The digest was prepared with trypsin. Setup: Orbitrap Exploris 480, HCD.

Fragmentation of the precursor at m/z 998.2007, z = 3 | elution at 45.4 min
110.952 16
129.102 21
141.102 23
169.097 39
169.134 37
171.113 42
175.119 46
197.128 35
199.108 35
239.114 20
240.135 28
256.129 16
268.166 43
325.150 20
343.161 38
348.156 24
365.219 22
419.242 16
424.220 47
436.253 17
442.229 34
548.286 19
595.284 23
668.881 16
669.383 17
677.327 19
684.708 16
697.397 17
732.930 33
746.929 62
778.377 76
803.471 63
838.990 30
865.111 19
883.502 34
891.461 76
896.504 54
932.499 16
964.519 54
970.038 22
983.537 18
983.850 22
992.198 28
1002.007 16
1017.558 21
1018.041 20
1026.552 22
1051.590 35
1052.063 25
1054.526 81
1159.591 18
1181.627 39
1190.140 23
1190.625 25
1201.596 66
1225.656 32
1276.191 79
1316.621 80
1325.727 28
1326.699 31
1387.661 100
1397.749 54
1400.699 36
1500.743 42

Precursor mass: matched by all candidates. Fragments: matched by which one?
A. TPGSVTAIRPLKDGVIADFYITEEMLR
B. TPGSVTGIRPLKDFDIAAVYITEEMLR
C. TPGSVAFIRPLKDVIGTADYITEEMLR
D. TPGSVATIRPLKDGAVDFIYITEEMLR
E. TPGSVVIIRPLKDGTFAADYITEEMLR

A fits best.

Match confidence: 0.99
Explained peaks:
- a2, 171.113
- y1, 175.119
- b2, 199.108
- b3, 256.129
- b4-H2O, 325.150
- b4, 343.161
- y3, 419.242
- b5-H2O, 424.220
- b5, 442.229
- y4, 548.286
- b13++, 668.881
- b13++ isotope, 669.383
- y5, 677.327
- b14++, 697.397
- b15++, 746.929
- y6, 778.377
- b16++, 803.471
- b17++, 838.990
- b9, 883.502
- y7, 891.461
- b18++, 896.504
- y26+++, 964.519
- b19++, 970.038
- parent-H2O+++, 992.198
- y8, 1054.526
- y20-NH3++, 1181.627
- y20++, 1190.140
- y9, 1201.596
- y21++, 1225.656
- y22++, 1276.191
- y10, 1316.621
- y23++, 1325.727
- y11, 1387.661
- y25++, 1397.749
- y12, 1500.743